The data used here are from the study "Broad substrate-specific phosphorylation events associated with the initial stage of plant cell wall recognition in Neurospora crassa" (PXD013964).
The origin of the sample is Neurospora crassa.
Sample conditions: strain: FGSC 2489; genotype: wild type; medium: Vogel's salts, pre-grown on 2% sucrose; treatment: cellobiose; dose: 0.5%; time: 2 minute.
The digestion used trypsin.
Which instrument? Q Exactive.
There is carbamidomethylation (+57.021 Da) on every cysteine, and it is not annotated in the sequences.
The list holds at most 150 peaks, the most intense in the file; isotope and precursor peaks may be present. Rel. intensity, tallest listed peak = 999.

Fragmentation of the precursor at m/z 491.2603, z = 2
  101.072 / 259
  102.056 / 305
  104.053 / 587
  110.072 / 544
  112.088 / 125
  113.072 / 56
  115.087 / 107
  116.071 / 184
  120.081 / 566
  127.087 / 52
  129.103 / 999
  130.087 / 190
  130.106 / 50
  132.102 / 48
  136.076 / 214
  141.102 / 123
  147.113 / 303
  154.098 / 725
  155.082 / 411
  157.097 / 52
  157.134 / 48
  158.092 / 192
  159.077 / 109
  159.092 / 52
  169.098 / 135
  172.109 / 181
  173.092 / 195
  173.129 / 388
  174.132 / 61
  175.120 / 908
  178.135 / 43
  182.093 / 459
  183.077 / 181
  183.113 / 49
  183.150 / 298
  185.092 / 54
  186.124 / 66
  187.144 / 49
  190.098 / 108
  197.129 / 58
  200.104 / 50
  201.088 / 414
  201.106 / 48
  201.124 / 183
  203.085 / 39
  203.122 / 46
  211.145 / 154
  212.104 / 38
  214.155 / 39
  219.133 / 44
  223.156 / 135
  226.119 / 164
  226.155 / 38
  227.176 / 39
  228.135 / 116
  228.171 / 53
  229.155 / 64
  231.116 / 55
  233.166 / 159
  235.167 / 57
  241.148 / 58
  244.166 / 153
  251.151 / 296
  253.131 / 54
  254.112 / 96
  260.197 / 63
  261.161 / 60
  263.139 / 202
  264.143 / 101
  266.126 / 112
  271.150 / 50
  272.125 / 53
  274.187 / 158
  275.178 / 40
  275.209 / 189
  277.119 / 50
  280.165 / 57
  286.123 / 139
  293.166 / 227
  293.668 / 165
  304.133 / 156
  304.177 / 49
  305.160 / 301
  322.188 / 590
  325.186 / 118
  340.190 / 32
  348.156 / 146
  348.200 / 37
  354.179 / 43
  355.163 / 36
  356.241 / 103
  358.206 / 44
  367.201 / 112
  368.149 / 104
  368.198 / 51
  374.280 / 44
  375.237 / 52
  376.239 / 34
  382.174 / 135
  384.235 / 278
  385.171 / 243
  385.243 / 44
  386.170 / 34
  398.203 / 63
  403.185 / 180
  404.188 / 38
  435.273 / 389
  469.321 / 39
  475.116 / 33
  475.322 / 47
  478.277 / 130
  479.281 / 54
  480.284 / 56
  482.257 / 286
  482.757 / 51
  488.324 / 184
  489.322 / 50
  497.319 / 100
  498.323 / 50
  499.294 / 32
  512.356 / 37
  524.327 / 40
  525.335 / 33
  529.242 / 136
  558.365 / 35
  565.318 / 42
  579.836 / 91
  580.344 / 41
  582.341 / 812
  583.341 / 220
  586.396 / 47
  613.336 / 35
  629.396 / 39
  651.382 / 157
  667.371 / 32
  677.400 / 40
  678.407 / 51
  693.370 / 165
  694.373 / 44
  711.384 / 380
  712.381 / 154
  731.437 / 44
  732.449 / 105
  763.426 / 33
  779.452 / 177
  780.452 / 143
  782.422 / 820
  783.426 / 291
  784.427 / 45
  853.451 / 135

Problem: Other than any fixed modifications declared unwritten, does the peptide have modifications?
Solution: Modifications to report: none.

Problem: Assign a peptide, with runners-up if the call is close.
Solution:
- QAAEFIFR (0.99)

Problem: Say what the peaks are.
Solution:
ion	m/z
y1	175.120
y6	782.422
y4	582.341
y2	322.188
imm(F)	120.081
b2-H2O	182.093
y3	435.273
y5	711.384
imm(E)	102.056
y2-NH3	305.160
y6 M+1	783.426
precursor-H2O^2	482.257
a1	101.072
y4 M+1	583.341
y1-NH3	158.092
a2	172.109
b2-NH3	183.077
y5-H2O	693.370
y5 M+1	712.381
int. AEF	348.156
b5-H2O	529.242
b4-H2O	382.174
y7	853.451
imm(R-NH3)	112.088
b3-NH3	254.112
b3-H2O	253.131
int. AAE	272.125
precursor-H2O^2 M+1	482.757
b2	200.104
y2-H2O	304.177
y6 M+2	784.427
y5-H2O M+1	694.373
y4-NH3	565.318